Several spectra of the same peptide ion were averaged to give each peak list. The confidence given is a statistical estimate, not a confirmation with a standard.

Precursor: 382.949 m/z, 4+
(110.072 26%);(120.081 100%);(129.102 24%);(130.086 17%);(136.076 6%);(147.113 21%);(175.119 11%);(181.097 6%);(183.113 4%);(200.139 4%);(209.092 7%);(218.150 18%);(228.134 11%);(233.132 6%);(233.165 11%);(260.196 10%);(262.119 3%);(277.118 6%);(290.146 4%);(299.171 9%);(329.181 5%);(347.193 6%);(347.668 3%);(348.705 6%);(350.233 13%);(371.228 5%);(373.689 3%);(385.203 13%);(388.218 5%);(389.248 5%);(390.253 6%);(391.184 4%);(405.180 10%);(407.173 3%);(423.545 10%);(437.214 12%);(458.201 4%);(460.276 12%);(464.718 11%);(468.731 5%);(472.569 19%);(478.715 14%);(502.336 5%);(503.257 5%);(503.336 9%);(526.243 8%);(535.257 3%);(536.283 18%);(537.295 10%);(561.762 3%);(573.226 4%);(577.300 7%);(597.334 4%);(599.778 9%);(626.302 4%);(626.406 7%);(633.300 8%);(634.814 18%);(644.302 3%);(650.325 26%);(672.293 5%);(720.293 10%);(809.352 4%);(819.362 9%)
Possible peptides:
1. IFN[Deamidated]DRGEVHIEAK - confident, 99%
Calculated mass: 1527.7682 Da | Bonds covered: 9 of 12 | Order not shown by the fragments: D4-E7
Peak labels: {"120.081": "imm F", "110.072": "imm H", "129.102": "y1-18", "147.113": "y1", "472.569": "y12^3+", "218.150": "y2", "634.814": "y11^2+", "130.086": "y1-17", "385.203": "y10^3+", "460.276": "y4", "233.165": "a2", "423.545": "y11^3+", "299.171": "y5^2+", "577.300": "y10^2+", "347.193": "y3", "348.705": "y6^2+", "329.181": "y3-18", "597.334": "y5", "458.201": "int(DRGE)", "200.139": "y2-18", "626.302": "y11-17^2+", "535.257": "b9^2+"}

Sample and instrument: organism=Escherichia coli. MS/MS fragmentation: HCD.